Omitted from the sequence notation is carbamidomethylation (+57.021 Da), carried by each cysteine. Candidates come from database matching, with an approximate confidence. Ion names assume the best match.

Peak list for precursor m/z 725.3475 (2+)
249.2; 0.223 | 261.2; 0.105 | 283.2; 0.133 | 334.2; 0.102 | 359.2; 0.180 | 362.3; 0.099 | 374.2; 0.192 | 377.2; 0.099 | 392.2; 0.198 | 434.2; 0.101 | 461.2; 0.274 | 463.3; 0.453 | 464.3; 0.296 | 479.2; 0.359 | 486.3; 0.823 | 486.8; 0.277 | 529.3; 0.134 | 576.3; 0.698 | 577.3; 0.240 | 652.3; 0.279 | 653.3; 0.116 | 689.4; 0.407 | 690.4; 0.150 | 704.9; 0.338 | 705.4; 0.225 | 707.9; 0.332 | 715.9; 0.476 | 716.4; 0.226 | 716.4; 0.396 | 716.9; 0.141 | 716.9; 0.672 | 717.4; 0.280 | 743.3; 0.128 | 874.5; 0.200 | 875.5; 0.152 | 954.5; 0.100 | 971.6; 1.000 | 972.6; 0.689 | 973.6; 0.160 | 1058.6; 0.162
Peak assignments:
249.2	a2
261.2	y2
359.2	y3-NH3
374.2	b3-H2O
392.2	b3
461.2	b4-H2O
463.3	y4
479.2	b4
486.3	y9++
576.3	y5
577.3	y5 iso1
689.4	y6
690.4	y6 iso1
715.9	prec-H2O++
743.3	b7-H2O
874.5	y8
954.5	y9-NH3
971.6	y9
972.6	y9 iso1
1058.6	y10
Match: EFDSPGQLLSDNK (prob. 99%)
Molecular formula: C62H96N16O24 | Theoretical neutral mass: 1448.6783 Da | Mass error: +1.5 ppm | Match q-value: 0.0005 | Protein match: Metal resistance protein YCF1 (YCF1, P39109) | Position in protein: 1487-1499 | Species: Saccharomyces cerevisiae | Measured neutral mass: 1448.680 Da | Termini: one end was not made by the enzyme | Order taken from the database: E1-D3, G6-Q7, S10-D11, N12-K13

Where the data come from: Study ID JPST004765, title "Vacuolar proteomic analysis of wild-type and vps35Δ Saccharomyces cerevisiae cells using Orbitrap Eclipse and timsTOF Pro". Sample: Saccharomyces cerevisiae. Proteolysis: trypsin. Fragment m/z values are accurate only to about 0.5.